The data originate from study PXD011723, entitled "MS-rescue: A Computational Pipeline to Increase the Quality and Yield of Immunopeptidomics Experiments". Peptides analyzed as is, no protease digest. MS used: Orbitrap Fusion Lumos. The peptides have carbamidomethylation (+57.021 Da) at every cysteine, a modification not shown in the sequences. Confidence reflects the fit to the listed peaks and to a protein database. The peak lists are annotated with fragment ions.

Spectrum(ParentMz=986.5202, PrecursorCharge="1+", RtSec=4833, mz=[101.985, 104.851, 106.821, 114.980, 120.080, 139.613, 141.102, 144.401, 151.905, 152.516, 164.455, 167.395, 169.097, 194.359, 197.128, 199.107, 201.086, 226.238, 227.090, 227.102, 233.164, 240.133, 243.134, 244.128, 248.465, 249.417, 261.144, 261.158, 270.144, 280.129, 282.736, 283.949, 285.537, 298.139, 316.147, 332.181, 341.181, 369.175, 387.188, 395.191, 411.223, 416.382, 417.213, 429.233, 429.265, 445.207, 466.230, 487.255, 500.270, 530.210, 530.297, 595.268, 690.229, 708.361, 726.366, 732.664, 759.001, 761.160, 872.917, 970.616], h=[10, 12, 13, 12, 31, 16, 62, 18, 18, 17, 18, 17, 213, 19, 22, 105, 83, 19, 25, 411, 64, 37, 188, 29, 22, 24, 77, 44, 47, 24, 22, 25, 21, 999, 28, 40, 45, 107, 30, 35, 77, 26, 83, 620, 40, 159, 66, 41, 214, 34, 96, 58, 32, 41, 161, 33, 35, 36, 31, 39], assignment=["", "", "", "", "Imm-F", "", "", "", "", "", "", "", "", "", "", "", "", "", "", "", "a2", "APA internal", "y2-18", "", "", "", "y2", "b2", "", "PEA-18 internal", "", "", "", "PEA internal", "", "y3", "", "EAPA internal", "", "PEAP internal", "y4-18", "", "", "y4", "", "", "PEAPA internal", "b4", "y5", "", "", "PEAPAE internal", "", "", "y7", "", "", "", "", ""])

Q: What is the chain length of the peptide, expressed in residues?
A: It has 9 residues.

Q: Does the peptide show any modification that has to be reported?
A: No, nothing to report.

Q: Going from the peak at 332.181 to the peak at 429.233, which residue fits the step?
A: The gap comes to 97.052. The residue that fits is proline (P), residue mass 97.053.

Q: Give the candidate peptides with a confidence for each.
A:
1. FLPEAPAEL (confidence 0.99)

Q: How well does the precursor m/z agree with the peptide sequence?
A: Compared with the calculated m/z (986.5193), the error amounts to +0.9 ppm.

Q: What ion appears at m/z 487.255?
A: The ion observed at m/z 487.255 is b4. It represents the first 4 residues (FLPE), charge 1+.

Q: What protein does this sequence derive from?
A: DNA replication licensing factor MCM2 (MCM2, P49736), residues 247 to 255.